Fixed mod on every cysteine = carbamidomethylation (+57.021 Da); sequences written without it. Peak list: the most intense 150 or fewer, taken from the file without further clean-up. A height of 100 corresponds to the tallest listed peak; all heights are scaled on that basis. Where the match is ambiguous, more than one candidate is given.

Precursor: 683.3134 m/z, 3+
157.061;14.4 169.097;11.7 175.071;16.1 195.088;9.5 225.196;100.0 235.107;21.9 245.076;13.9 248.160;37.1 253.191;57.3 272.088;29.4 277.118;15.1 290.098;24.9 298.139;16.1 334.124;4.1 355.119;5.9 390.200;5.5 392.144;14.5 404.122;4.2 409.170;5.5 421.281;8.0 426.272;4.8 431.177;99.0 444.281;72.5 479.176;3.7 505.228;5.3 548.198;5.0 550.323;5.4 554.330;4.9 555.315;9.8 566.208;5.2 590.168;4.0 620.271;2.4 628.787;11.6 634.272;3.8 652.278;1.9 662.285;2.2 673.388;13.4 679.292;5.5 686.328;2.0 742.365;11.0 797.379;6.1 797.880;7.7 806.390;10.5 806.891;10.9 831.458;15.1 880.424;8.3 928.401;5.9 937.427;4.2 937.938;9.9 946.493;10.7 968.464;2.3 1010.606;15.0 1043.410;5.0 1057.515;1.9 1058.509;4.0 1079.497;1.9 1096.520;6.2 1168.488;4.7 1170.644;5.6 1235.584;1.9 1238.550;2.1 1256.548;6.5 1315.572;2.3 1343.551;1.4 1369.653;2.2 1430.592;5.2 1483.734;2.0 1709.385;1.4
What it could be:
1. SSDFELLCQDGTTQPVTK with a sodium ion in place of a proton (+21.982 Da) (unlocalised), probability 0.90
Observed mass: 2046.918 Da
Fragment annotation:
248.160: y2
444.281: y4
673.388: y6
831.458: y8
968.464: y9
1096.520: y10
1256.548: y11
628.787: y11^2
806.390: y14^2
937.427: y16^2
175.071: b2
290.098: b3
566.208: b5
679.292: b6
426.272: y4-H2O
554.330: y5-H2O
555.315: y5-NH3
1079.497: y10-NH3
1238.550: y11-H2O
620.271: y11-NH3^2
797.379: y14-H2O^2
797.880: y14-NH3^2
157.061: b2-H2O
272.088: b3-H2O
548.198: b5-H2O
390.200: int(FEL)
392.144: int(DFE)
479.176: int(SDFE)
505.228: int(DFEL)
806.891: y14^2 iso1

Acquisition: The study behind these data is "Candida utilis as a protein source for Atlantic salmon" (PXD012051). The origin of the sample is Salmo salar. Conditions of this sample: material: blood plasma. Enzymatic digestion was performed using trypsin. Source instrument: Q Exactive.